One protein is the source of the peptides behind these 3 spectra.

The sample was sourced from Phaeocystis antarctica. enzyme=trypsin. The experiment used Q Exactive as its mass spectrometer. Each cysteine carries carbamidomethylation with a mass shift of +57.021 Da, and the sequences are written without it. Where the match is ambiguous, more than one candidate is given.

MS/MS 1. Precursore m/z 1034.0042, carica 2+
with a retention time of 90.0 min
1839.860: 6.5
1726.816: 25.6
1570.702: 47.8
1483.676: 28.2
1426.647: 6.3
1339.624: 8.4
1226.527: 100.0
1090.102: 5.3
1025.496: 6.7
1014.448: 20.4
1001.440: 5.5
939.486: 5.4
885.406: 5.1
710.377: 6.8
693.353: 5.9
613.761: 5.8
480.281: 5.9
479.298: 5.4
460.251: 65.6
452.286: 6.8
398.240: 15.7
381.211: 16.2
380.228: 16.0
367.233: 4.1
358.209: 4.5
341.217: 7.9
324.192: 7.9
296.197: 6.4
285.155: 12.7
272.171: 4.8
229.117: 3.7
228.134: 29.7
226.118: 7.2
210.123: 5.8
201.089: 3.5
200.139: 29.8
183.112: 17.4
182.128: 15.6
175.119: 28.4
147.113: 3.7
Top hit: QVLGVSGSIPDEYFDGLDR [99%]
Explained peaks: [(175.119, "y1"), (200.139, "a2"), (210.123, "b2-H2O"), (228.134, "b2"), (229.117, "internal LD"), (324.192, "b3-NH3"), (341.217, "b3"), (380.228, "b4-H2O"), (381.211, "b4-NH3"), (398.240, "b4"), (460.251, "y4"), (479.298, "b5-H2O"), (480.281, "b5-NH3"), (613.761, "y10++"), (710.377, "b8-H2O"), (885.406, "y7"), (1014.448, "y8"), (1025.496, "parent-NH3++"), (1226.527, "y10"), (1339.624, "y11"), (1426.647, "y12"), (1483.676, "y13"), (1570.702, "y14"), (1726.816, "y16"), (1839.860, "y17")]

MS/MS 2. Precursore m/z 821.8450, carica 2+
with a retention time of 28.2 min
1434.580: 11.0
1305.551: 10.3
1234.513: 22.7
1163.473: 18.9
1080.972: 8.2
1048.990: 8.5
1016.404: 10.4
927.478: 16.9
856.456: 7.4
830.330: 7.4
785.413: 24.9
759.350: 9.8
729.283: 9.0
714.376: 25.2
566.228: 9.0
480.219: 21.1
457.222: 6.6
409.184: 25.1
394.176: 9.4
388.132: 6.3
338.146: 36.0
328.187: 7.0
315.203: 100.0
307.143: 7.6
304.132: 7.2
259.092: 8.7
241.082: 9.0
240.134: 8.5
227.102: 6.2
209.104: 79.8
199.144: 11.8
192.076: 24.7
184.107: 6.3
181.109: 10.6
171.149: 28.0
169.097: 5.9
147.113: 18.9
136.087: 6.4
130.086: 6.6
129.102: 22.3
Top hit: AHEAAFGETYGDSCK [99%]
Explained peaks: [(129.102, "y1-H2O"), (130.086, "y1-NH3"), (147.113, "y1"), (181.109, "a2"), (209.104, "b2"), (307.143, "y2"), (338.146, "b3"), (394.176, "y3"), (409.184, "b4"), (480.219, "b5"), (566.228, "y5"), (729.283, "y6"), (830.330, "y7"), (1016.404, "y9"), (1163.473, "y10"), (1234.513, "y11"), (1305.551, "y12"), (1434.580, "y13")]

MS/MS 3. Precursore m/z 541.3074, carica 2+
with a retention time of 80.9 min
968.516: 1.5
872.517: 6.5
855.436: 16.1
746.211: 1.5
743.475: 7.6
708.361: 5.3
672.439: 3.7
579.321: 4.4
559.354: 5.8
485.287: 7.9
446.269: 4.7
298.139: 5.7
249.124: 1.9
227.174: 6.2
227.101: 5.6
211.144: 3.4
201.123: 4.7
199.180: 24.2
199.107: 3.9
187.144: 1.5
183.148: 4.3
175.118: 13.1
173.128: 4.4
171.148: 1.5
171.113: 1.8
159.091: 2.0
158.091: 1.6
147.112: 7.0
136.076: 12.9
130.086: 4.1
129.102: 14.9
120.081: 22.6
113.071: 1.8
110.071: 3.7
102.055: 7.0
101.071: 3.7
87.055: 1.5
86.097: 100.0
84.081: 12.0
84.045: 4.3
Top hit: LIFEQYLR [99%]
Explained peaks: [(84.045, "E-H2O immonium"), (86.097, "L/I immonium"), (101.071, "Q immonium"), (102.055, "E immonium"), (120.081, "F immonium"), (136.076, "Y immonium"), (158.091, "y1-NH3"), (175.118, "y1"), (199.180, "a2"), (227.174, "b2"), (579.321, "y4"), (708.361, "y5"), (855.436, "y6"), (968.516, "y7")]

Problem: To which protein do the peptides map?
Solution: Uncharacterized protein (PANT1444_LOCUS19509, A0A7S0I1X1).

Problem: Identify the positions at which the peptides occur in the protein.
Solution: AHEAAFGETYGDSCK (80-94), QVLGVSGSIPDEYFDGLDR (95-113), LIFEQYLR (257-264).

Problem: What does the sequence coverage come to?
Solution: Covered residues: 42/462 (9%).